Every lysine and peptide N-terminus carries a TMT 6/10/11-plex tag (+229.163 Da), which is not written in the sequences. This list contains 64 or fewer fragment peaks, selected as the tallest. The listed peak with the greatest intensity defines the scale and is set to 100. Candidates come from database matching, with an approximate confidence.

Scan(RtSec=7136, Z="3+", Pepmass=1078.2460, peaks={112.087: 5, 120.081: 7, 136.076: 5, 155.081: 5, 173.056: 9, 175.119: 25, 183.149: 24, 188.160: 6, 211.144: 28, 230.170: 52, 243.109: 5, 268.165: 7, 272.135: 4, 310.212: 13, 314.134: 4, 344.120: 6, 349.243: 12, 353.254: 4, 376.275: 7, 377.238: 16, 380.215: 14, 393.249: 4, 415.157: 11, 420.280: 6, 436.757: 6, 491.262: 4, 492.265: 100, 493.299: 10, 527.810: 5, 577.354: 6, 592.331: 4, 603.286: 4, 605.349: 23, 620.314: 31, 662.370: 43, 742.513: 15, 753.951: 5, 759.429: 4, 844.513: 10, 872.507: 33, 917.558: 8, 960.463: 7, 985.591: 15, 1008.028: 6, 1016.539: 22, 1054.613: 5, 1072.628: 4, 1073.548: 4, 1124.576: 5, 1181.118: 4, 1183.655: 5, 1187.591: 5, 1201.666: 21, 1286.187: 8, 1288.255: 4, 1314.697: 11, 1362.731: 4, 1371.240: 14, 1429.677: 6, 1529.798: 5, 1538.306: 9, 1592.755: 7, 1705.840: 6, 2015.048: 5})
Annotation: 175.119: y(1) +R; 620.314: y(5); 1016.539: y(17) 2+; 1124.576: y(19) 2+ +SE; 1181.118: y(20) 2+ +L; 1286.187: y(22) 2+ +PL; 1314.697: y(23) 2+ +G; 1371.240: y(24) 2+ +L; 377.238: b(1) +F; 492.265: b(2) +D; 605.349: b(3) +L; 662.370: b(4) +G; 759.429: b(5) +P; 872.507: b(6) +L; 985.591: b(7) +L; 1072.628: b(8) +S; 1201.666: b(9) +E; 272.135: y(2)-NH3; 603.286: y(5)-NH3; 960.463: y(8)-NH3; 1073.548: y(9)-NH3; 1187.591: y(10)-NH3; 1592.755: y(13)-NH3; 1705.840: y(14)-NH3; 2015.048: y(17)-NH3; 1008.028: y(17)-NH3 2+; 1362.731: y(24)-NH3 2+; 1054.613: b(8)-H2O; 1183.655: b(9)-H2O; 349.243: a(1); 577.354: a(3); 844.513: a(6); 155.081: int. GP; 183.149: int. PL-CO; 211.144: int. PL; 243.109: int. NQ; 268.165: int. LGP; 310.212: int. PLV; 314.134: int. SEP; 112.087: Imm-R-NH3; 120.081: Imm-F; 136.076: Imm-Y; 230.170: intact tag
Putative peptide: FDLGPLLSEPLVLYNQNLSNRPSFNR
Confidence in the match: 90%
Modified residues: only the fixed ones
Formula: C144[13C]4H231N38[15N]O42
Calculated mass: 3231.7243 Da
Mass error: -2.5 ppm
Share of listed intensity explained: 81%
Bonds covered: 11 of 25
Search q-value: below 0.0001
Species: Equus caballus
Order taken from the database: P10-R21, P22-N25

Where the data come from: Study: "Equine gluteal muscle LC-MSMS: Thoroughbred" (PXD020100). The sample is from Equus caballus. The sample: strain: Thoroughbred; material: gluteus medius muscle; mixed groups: 5 RER-susceptible and 5 control horses in one TMT11 multiplex. Protein digestion was performed with trypsin. Data were collected on Q Exactive HF.